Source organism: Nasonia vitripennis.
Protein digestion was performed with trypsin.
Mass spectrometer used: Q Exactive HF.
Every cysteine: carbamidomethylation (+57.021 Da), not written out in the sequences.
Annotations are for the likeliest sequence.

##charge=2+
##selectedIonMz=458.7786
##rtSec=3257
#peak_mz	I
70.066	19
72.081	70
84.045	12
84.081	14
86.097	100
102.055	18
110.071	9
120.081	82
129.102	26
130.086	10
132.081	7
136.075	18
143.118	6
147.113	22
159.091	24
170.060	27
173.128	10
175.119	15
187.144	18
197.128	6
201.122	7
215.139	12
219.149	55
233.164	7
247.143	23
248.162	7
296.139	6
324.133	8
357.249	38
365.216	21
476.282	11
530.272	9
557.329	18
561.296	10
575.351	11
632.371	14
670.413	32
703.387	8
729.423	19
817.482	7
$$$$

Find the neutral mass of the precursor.
Result 915.543 Da; calc: (m/z − 1.00728) × 2.

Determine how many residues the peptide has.
Peptide length = 8 residues.

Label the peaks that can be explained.
147.113 y1 +K | 357.249 y3 +PL | 557.329 y5 +AE | 670.413 y6 +L | 817.482 y7 +F | 247.143 b2 +VF | 129.102 y1-H2O | 130.086 y1-NH3 | 219.149 a2 | 70.066 P immonium | 72.081 V immonium | 84.045 E-H2O immonium | 84.081 K-NH3 immonium | 86.097 L/I immonium | 102.055 E immonium | 120.081 F immonium

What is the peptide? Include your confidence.
  VFLAEPLK (99%)

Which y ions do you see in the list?
y1, y3, y5, y6 and y7.